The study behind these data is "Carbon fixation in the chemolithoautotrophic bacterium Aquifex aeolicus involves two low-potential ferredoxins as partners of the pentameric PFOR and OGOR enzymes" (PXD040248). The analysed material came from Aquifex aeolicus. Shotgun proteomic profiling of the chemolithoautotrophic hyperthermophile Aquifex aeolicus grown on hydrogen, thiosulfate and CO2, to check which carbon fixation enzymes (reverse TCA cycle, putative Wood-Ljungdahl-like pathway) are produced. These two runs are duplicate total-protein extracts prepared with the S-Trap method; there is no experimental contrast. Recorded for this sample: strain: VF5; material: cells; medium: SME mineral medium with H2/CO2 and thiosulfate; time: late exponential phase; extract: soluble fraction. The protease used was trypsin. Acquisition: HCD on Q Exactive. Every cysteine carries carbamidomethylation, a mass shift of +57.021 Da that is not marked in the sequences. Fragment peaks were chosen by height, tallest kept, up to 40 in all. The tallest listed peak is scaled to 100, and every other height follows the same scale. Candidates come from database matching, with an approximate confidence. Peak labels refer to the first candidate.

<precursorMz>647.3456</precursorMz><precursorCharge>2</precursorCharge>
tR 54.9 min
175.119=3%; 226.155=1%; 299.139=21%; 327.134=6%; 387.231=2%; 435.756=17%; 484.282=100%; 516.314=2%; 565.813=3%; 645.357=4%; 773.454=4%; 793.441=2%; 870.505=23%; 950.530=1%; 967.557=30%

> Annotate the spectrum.
- 175.119: y1 +R
- 516.314: y4 +IVE
- 645.357: y5 +E
- 773.454: y6 +K
- 387.231: y6²⁺
- 870.505: y7 +P
- 435.756: y7²⁺
- 967.557: y8 +P
- 484.282: y8²⁺
- 565.813: y9²⁺ +Y
- 327.134: b2 +YY
- 950.530: y8-NH3
- 299.139: a2
- 226.155: internal-PK

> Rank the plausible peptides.
YYPPKEIVER - very strong

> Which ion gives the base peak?
The signal at m/z 484.282 is annotated y8²⁺: the last 8 residues (PPKEIVER), charge 2+.

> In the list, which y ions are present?
y1, y4, y5, y6, y7, y8 and y9.

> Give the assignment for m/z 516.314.
The signal at m/z 516.314 corresponds to y4, namely the last 4 residues (IVER), charge 1+.

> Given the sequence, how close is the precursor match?
theoretical_mz=647.3455; error=+0.1 ppm.